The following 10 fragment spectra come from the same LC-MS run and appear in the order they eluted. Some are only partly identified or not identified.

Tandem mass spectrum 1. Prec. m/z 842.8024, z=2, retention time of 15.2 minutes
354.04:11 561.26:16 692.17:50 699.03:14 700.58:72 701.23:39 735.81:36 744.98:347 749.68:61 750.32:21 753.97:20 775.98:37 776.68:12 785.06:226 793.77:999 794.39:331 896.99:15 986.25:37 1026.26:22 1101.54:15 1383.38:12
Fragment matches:
561.26 y5
986.25 y8
749.68 y12 2+
354.04 b3
700.58 y12-H3PO4 2+
1026.26 b9-H3PO4
1383.38 b12-H3PO4
692.17 b12-H3PO4 2+
793.77 prec-H3PO4 2+
Likeliest peptide: SVS[Phospho]DDDS[Phospho]EETQKGK - probable
Modifications: phosphorylation on S3 and phosphorylation on S7
Protein match: Synaptonemal complex protein 2 (Sycp2, Q9CUU3)
Protein positions: 644-657
Residues the ladder does not order: S1-V2, S7-E9, T10-K14

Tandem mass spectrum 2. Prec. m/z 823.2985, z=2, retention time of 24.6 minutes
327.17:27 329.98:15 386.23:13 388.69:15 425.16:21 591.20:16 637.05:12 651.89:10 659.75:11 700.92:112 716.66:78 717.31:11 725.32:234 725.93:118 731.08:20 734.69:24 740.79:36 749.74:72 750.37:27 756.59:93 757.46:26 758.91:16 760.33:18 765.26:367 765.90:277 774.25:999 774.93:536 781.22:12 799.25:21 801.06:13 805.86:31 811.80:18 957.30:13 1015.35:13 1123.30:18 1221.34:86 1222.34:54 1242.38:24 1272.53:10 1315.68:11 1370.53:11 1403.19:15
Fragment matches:
799.25 y6
1221.34 y10
425.16 b3
1242.38 b10
749.74 b12 2+
327.17 b3-H3PO4
591.20 b5-H3PO4
1015.35 b9-H3PO4
1272.53 b11-H3PO4
700.92 b12-H3PO4 2+
740.79 b12-H2O 2+
774.25 prec-H3PO4 2+
1222.34 y10 isotope
Likeliest peptide: SRT[Phospho]PS[Phospho]ASHEEQQE - possible or S[Phospho]RTPS[Phospho]ASHEEQQE - unlikely
The peaks do not settle the modification site.
Protein match: Small glutamine-rich tetratricopeptide repeat-containing protein alpha (Sgta, Q8BJU0)
Protein positions: 303-315

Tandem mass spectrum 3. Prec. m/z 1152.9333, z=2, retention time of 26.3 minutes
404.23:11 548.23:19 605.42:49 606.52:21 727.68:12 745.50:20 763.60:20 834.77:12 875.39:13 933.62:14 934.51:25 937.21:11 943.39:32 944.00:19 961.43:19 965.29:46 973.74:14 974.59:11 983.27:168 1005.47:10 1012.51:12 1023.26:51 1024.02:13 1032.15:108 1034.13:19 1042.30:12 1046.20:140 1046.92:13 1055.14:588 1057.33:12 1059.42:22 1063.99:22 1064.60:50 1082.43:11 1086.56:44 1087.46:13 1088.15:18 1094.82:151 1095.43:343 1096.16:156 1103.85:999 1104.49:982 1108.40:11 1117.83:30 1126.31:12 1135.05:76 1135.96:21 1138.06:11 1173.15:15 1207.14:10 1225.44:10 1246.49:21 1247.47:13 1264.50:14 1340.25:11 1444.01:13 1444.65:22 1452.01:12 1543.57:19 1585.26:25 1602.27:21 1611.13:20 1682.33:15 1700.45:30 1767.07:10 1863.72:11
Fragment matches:
605.42 y6
1059.42 y10
983.27 y17 2+
1032.15 y18 2+
1096.16 y19 2+
965.29 b8
1246.49 b10
1700.45 b14
961.43 y10-H3PO4
934.51 y17-H3PO4 2+
1444.65 b12-H3PO4
1103.85 prec-H3PO4 2+
606.52 y6 isotope
1247.47 b10 isotope
Likeliest peptide: LEPTHEEES[Phospho]NS[Phospho]ESASNSAAR - likely or LEPTHEEES[Phospho]NSES[Phospho]ASNSAAR - unlikely
The peaks do not settle the modification site.
Protein match: Transcription termination factor 1 (Ttf1, Q62187)
Protein positions: 429-448

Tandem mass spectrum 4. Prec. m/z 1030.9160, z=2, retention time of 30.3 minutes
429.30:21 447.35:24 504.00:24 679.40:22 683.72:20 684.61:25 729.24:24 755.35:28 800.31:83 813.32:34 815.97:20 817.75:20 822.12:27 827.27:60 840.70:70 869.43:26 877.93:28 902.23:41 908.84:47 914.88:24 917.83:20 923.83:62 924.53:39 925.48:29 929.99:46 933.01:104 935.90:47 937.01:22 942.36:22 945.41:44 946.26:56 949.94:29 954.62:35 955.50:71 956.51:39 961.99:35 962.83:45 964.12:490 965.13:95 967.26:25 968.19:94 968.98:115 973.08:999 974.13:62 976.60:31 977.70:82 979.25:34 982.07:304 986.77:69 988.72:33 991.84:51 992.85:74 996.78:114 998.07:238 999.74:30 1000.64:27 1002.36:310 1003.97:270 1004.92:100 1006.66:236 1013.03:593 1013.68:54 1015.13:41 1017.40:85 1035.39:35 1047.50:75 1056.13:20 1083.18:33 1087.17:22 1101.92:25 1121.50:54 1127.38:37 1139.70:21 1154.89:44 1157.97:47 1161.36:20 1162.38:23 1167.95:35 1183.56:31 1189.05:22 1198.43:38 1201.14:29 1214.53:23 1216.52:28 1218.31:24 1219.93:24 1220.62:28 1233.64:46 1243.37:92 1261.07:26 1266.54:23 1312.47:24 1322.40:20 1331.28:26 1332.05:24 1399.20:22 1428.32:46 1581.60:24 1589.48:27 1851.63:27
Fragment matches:
447.35 y4
800.31 y7
1216.52 y11
1162.38 b10
429.30 y4-H2O
1198.43 y11-H2O
1233.64 y12-H3PO4
827.27 b7-H2O
1243.37 b11-H2O
946.26 a8
982.07 prec-H3PO4 2+
Likeliest peptide: EKGY[Phospho]ATDESTVS[Phospho]SVQGSR - possible or EKGY[Phospho]ATDESTVSS[Phospho]VQGSR - unlikely or EKGY[Phospho]ATDESTVSSVQGS[Phospho]R - unlikely
The peaks do not settle the modification site.
Protein match: RNA-binding protein FXR1 (Fxr1, Q61584)
Protein positions: 393-410

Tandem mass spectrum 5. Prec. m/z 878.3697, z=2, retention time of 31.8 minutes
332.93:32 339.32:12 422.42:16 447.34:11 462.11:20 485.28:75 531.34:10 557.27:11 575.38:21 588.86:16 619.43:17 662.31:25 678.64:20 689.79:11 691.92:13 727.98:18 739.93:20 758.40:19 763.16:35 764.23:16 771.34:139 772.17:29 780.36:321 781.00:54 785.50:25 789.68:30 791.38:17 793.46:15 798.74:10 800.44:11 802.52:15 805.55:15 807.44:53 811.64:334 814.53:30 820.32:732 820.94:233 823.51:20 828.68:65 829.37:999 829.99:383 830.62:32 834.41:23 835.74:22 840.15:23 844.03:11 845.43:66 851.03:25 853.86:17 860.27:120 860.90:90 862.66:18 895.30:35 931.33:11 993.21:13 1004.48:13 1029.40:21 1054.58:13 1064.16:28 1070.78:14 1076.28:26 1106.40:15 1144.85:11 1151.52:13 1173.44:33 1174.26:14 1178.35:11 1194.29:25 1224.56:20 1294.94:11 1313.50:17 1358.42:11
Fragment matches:
332.93 y3
575.38 y5
662.31 y6
763.16 y7
1029.40 y9
1173.44 y11
931.33 y9-H3PO4
1313.50 y13-H3PO4
485.28 b5-H3PO4
895.30 b9-H3PO4
1076.28 b10-H2O
829.37 prec-H3PO4 2+
764.23 y7 isotope
1174.26 y11 isotope
Likeliest peptide: SRTAS[Phospho]GSS[Phospho]VTSLEGTR - unlikely or SRTAS[Phospho]GS[Phospho]SVTSLEGTR - unlikely or S[Phospho]RTASGSS[Phospho]VTSLEGTR - unlikely or S[Phospho]RTASGS[Phospho]SVTSLEGTR - unlikely
The peaks do not settle the modification site.

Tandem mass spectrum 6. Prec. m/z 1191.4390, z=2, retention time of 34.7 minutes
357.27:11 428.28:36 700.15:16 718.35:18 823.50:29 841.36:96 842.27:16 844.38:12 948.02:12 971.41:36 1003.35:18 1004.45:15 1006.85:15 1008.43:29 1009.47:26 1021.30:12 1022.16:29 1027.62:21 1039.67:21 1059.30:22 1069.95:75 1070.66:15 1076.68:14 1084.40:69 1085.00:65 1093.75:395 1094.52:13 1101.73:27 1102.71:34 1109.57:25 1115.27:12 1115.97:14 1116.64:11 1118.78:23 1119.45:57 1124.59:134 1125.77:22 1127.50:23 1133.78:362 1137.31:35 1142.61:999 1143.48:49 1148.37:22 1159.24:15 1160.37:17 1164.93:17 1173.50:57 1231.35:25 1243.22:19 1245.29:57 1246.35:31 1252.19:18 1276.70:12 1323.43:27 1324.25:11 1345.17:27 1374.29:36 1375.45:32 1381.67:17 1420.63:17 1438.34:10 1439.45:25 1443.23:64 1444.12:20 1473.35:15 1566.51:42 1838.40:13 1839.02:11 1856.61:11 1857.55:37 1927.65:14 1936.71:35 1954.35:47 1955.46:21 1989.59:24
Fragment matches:
428.28 y4
841.36 y9
1008.43 y10
1137.31 y11
1323.43 y13
1566.51 y15
971.41 y18 2+
1059.30 b9
1245.29 b11
1374.29 b12
1954.35 b18
823.50 y9-H2O
1443.23 b13-H3PO4
1856.61 b18-H3PO4
1927.65 b19-H3PO4
1142.61 prec-H3PO4 2+
842.27 y9 isotope
1246.35 b11 isotope
1324.25 y13 isotope
1375.45 b12 isotope
1444.12 b13-H3PO4 isotope
1955.46 b18 isotope
Likeliest peptide: SGS[Phospho]EDEMKDADES[Phospho]PGSGDAPLK - possible or S[Phospho]GSEDEMKDADES[Phospho]PGSGDAPLK - possible
The peaks do not settle the modification site.
Protein match: Calmegin (Clgn, P52194)
Protein positions: 580-601

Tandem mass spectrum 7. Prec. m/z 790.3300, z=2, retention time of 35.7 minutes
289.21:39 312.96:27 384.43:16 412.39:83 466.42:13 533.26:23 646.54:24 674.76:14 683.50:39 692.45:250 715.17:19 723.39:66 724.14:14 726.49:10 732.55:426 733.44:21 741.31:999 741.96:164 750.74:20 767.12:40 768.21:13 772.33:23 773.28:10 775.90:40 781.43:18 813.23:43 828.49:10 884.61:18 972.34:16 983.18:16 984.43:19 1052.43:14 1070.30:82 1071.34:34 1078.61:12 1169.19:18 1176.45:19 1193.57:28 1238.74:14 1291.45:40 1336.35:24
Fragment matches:
289.21 y2
533.26 y4
813.23 y6
1070.30 y9
1336.35 y11
767.12 b7
1176.45 b10
1291.45 b11
828.49 y7-H3PO4
972.34 y9-H3PO4
312.96 b3-H3PO4
412.39 b4-H3PO4
1193.57 b11-H3PO4
741.31 prec-H3PO4 2+
768.21 b7 isotope
Likeliest peptide: RSS[Phospho]VSGIS[Phospho]LEDNR - likely or RS[Phospho]SVSGIS[Phospho]LEDNR - unlikely
The peaks do not settle the modification site.
Protein match: PDZ and LIM domain protein 4 (Pdlim4, P70271)
Protein positions: 117-129

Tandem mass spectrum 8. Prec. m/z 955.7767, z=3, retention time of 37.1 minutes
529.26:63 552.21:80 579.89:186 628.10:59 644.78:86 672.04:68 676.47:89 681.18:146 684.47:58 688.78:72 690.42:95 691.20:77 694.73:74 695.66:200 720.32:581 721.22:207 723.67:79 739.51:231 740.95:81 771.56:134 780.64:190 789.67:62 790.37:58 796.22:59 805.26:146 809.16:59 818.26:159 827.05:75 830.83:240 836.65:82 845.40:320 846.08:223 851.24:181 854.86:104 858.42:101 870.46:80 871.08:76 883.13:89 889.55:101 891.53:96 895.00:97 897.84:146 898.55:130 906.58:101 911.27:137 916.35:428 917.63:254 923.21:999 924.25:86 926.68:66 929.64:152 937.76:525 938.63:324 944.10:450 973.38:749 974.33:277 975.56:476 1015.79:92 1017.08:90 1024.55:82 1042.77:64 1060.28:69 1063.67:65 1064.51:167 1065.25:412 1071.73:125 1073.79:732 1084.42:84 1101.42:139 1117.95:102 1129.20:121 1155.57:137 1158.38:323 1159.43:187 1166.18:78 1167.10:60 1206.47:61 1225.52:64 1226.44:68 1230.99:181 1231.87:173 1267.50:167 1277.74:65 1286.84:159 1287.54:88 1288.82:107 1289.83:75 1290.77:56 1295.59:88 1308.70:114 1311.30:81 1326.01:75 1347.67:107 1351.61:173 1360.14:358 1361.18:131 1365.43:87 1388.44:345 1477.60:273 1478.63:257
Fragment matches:
720.32 y6
916.35 y8
973.38 y9
1101.42 y10
1158.38 y11
579.89 y11 2+
1287.54 y12
1388.44 y13
694.73 y13 2+
830.83 y16 2+
895.00 y17 2+
1071.73 y20 2+
1326.01 y24 2+
1206.47 b10
1477.60 b13
739.51 b13 2+
854.86 b15 2+
883.13 b16 2+
975.56 b18 2+
1073.79 b20 2+
1230.99 b23 2+
1295.59 b24 2+
1360.14 b25 2+
1084.42 y10-NH3
690.42 b13-H3PO4 2+
740.95 b14-H3PO4 2+
897.84 b17-H3PO4 2+
926.68 b18-H3PO4 2+
1064.51 b20-H2O 2+
1311.30 b25-H3PO4 2+
529.26 a5
845.40 b15-H2O 2+ or y23-H2O 3+
923.21 prec-H3PO4 3+
721.22 y6 isotope
974.33 y9 isotope
1159.43 y11 isotope
1478.63 b13 isotope
Likeliest peptide: LTVENS[Phospho]PKQETGITEGQGPVGEEEEK - probable or LT[Phospho]VENSPKQETGITEGQGPVGEEEEK - unlikely
The peaks do not settle the modification site.
Modifications: phosphorylation on S6
Protein match: Density-regulated protein (Denr, Q9CQJ6)
Protein positions: 68-93
Residues the ladder does not order: L1-T2, V3-S6, P7-Q9, T11-I13, P19-V20, G21-E23

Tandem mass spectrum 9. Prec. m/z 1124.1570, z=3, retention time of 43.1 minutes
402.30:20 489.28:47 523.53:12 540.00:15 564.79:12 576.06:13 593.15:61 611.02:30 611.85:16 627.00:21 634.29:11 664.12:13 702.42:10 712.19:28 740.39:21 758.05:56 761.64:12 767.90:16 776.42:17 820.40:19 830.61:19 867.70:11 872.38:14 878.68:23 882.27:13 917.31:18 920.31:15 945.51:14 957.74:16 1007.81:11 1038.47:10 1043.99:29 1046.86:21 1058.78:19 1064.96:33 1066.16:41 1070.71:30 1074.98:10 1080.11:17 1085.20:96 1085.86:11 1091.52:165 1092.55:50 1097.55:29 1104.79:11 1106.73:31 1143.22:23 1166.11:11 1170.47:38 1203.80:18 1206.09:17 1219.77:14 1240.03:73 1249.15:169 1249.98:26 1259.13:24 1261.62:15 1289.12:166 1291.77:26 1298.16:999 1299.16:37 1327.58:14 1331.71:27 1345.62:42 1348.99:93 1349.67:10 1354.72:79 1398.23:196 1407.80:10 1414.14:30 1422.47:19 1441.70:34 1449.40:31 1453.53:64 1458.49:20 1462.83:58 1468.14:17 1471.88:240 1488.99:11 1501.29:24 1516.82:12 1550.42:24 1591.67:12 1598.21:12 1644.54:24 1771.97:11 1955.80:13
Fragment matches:
402.30 y4
489.28 y5
1085.20 y21 2+
1170.47 y24 2+
1298.16 y27 2+
1354.72 y28 2+
1398.23 y29 2+
1471.88 y30 2+
1441.70 b30 2+
1249.15 y27-H3PO4 2+
1289.12 y27-H2O 2+
1345.62 y28-H2O 2+
1348.99 y29-H3PO4 2+
1462.83 y30-H2O 2+
1458.49 y31-H3PO4 2+
1091.52 prec-H3PO4 3+
Likeliest peptide: AAQSAFSIPSAGGGGGPYGSQDSVHSS[Phospho]PEDSVGAR - possible or AAQSAFSIPSAGGGGGPYGSQDSVHS[Phospho]SPEDSVGAR - unlikely or AAQSAFSIPSAGGGGGPYGS[Phospho]QDSVHSSPEDSVGAR - unlikely or AAQSAFSIPSAGGGGGPYGSQDS[Phospho]VHSSPEDSVGAR - unlikely
The peaks do not settle the modification site.
Protein match: E3 ubiquitin-protein ligase ZNRF2 (Znrf2, Q71FD5)
Protein positions: 88-122

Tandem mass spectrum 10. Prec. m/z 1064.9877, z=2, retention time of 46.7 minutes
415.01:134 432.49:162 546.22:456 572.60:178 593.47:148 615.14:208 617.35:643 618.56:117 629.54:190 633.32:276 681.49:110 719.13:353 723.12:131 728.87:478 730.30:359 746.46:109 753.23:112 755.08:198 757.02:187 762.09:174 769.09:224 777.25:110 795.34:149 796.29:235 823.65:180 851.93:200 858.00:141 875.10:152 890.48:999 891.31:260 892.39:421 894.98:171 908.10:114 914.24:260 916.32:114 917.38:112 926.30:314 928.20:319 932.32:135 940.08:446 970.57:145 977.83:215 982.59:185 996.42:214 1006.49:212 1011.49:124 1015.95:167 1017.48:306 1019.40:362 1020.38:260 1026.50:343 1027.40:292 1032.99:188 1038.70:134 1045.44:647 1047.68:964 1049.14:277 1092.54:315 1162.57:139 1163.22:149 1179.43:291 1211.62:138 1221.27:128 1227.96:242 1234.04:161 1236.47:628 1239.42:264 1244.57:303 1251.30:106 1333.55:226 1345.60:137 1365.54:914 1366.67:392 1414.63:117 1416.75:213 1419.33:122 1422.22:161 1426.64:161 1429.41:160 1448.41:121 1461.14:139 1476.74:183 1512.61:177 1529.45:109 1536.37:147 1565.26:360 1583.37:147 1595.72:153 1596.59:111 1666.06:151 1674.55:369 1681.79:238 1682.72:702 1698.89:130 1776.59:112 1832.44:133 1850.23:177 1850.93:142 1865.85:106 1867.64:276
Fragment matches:
546.22 y5
617.35 y6
730.30 y7
890.48 y8
1019.40 y9
1179.43 y10
1236.47 y11
1365.54 y12
1595.72 y14
1682.72 y15
1239.42 b11
1512.61 b13
1867.64 b17
932.32 b9-H2O
891.31 y8 isotope
1020.38 y9 isotope
1366.67 y12 isotope
1596.59 y14 isotope
Likeliest peptide: FLSVSTEEGC[Carbamidomethyl]EC[Carbamidomethyl]LANGISR - confident
Modifications: carbamidomethylation on C10 and carbamidomethylation on C12
Protein match: Protein DOP1A (Dop1a, Q8BL99)
Protein positions: 1212-1230
Residues the ladder does not order: F1-V4, T6-E7, N15-I17, S18-R19

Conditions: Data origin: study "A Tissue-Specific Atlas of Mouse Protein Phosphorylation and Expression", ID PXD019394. Organism: Mus musculus. Part of a tissue atlas of mouse protein expression and phosphorylation across nine tissues. These runs hold brain protein expression profiled by GeLC-MS, with 12 gel slices, and testis phosphoproteome profiled by SCX fractionation and IMAC enrichment, with 12 fractions each injected twice. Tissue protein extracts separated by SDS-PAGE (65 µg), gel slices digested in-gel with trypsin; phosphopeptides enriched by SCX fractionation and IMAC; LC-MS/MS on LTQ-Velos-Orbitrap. Sample conditions: run type: fraction series; material: testis; extract: phosphopeptides, SCX-IMAC enrichment; fraction: 6. Proteolysis: trypsin. Fragmentation technique: CID. Fragments were measured at unit resolution, so match them within 0.5 m/z.